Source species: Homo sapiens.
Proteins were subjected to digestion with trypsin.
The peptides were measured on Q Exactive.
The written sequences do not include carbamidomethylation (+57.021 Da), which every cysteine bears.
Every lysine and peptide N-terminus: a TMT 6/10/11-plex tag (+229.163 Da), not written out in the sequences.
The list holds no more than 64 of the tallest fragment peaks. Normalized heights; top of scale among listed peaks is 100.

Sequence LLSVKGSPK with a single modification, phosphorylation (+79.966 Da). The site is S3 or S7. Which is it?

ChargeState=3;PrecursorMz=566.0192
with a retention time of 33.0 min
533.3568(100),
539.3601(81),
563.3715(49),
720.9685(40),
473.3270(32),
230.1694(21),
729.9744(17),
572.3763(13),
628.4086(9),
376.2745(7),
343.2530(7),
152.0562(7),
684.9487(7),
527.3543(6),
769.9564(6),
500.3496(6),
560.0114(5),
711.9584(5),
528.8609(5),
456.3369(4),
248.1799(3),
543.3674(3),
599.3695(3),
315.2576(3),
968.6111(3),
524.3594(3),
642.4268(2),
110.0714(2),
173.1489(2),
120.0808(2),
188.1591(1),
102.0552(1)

The location is S7: LLSVKGS(ph)PK. The ions b5 2+ at 500.3496, b6 2+ at 528.8609 and b3 at 543.3674 fit S7 and not S3.

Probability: 99%
Ion assignments: 230.1694 cleaved tag; 315.2576 a1; 343.2530 b1; 376.2745 y1; 456.3369 b2; 473.3270 y2; 500.3496 b5 2+; 528.8609 b6 2+; 533.3568 precursor-H3PO4 3+; 543.3674 b3; 560.0114 precursor-H2O 3+; 563.3715 b7-H3PO4 2+; 599.3695 y4-H3PO4; 628.4086 y8-H3PO4 2+